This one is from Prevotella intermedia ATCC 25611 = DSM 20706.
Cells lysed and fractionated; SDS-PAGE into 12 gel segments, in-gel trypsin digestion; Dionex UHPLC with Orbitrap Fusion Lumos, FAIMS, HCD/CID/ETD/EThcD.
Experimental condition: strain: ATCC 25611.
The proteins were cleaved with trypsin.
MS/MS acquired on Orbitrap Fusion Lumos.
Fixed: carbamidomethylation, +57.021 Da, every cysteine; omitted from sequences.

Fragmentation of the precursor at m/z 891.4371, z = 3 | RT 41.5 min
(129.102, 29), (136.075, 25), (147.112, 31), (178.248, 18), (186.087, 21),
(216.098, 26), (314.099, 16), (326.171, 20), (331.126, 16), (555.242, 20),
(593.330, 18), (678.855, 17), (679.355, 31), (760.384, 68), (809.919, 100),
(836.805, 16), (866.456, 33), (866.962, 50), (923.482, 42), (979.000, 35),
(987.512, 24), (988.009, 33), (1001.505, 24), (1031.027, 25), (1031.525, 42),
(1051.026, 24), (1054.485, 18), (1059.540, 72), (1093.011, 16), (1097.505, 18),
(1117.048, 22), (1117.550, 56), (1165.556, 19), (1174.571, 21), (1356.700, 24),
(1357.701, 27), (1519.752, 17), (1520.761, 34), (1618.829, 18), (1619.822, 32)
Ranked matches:
* [-17.0265]-QLTNDGSQNIVYGQAVHRDEFGIK | 99%
Modifications: cyclisation to pyroglutamate on the N-terminus
Formula: C116H178N34O39
Monoisotopic mass: 2671.2990 Da
Precursor error: -3.6 ppm
Annotated peaks:
(129.102, 29) [y(1)-18], (136.075, 25) [Imm-Y], (147.112, 31) [y(1)], (178.248, 18) [n/a], (186.087, 21) [internal GQ],
(216.098, 26) [internal TN], (314.099, 16) [n/a], (326.171, 20) [b(3)], (331.126, 16) [internal TND], (555.242, 20) [b(5)],
(593.330, 18) [y(5)], (678.855, 17) [y(12)(2+)], (679.355, 31) [n/a], (760.384, 68) [y(13)(2+)], (809.919, 100) [y(14)(2+)],
(836.805, 16) [n/a], (866.456, 33) [y(15)(2+)], (866.962, 50) [y(15)(2+) M+1], (923.482, 42) [y(16)(2+)], (979.000, 35) [y(17)-17(2+)],
(987.512, 24) [y(17)(2+)], (988.009, 33) [y(17)(2+) M+1], (1001.505, 24) [y(8)], (1031.027, 25) [y(18)(2+)], (1031.525, 42) [y(18)(2+) M+1],
(1051.026, 24) [y(19)-17(2+)], (1054.485, 18) [b(10)], (1059.540, 72) [y(19)(2+)], (1093.011, 16) [n/a], (1097.505, 18) [n/a],
(1117.048, 22) [y(20)(2+)], (1117.550, 56) [y(20)(2+) M+1], (1165.556, 19) [y(21)-17(2+)], (1174.571, 21) [n/a], (1356.700, 24) [y(12)],
(1357.701, 27) [y(12) M+1], (1519.752, 17) [y(13)], (1520.761, 34) [n/a], (1618.829, 18) [y(14)], (1619.822, 32) [y(14) M+1]